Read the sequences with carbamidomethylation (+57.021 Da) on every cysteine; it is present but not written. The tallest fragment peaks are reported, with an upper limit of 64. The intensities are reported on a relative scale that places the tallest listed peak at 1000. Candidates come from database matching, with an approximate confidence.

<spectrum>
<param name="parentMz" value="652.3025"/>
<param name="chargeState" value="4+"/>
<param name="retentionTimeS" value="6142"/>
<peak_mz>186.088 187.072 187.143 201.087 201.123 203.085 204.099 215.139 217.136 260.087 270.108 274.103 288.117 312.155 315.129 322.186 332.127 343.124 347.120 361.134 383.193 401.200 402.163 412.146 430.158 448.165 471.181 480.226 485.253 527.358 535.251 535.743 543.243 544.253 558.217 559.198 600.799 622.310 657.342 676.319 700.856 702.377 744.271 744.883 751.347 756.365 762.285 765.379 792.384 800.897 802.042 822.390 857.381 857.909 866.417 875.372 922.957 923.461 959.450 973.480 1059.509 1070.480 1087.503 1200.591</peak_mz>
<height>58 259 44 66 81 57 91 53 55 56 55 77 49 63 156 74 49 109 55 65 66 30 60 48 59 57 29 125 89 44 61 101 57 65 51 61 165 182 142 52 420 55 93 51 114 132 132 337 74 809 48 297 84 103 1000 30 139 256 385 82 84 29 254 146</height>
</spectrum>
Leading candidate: DAQSSGDTIMAESLLQHAEHYFR [99%]
Theoretical neutral mass: 2605.1867 Da
Precursor error: -2.2 ppm
Explained intensity: 87%
Cleavages seen: 19 of 22
Precursor neutral mass: 2605.181 Da
Stretches of unproven order: D1-A2, G6-D7, F22-R23
Fragment matches: 187.072 is b2, 187.143 is internal TI-CO, 201.087 is internal AE, 201.123 is internal SL, 203.085 is internal MA, 215.139 is internal TI, 260.087 is internal SGD, 270.108 is internal AES-H2O, 274.103 is internal GDT, 288.117 is internal AES, 315.129 is b3, 322.186 is y2, 332.127 is internal MAE, 347.120 is internal SSGD, 361.134 is internal SGDT, 401.200 is internal AESL, 402.163 is b4, 471.181 is b5-H2O, 480.226 is y7(2+), 485.253 is y3, 535.251 is y8-H2O(2+), 535.743 is y8-NH3(2+), 544.253 is y8(2+), 600.799 is y9(2+), 622.310 is y4, 657.342 is y10(2+), 700.856 is y11(2+), 744.271 is b8-H2O, 751.347 is y5, 756.365 is y12-H2O(2+), 762.285 is b8, 765.379 is y12(2+), 792.384 is y13-NH3(2+), 800.897 is y13(2+), 822.390 is y6, 857.909 is y14-NH3(2+), 866.417 is y14(2+), 875.372 is b9, 922.957 is y15(2+), 923.461 is y15(2+) 13C, 959.450 is y7, 973.480 is y16(2+), 1059.509 is y18(2+), 1070.480 is y8-NH3, 1087.503 is y8, 1200.591 is y9

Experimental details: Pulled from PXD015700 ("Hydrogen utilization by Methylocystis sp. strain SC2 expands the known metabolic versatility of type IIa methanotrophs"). This one is from Methylocystis hydrogenophila. The digestion used trypsin. Note that the instrument was Q Exactive.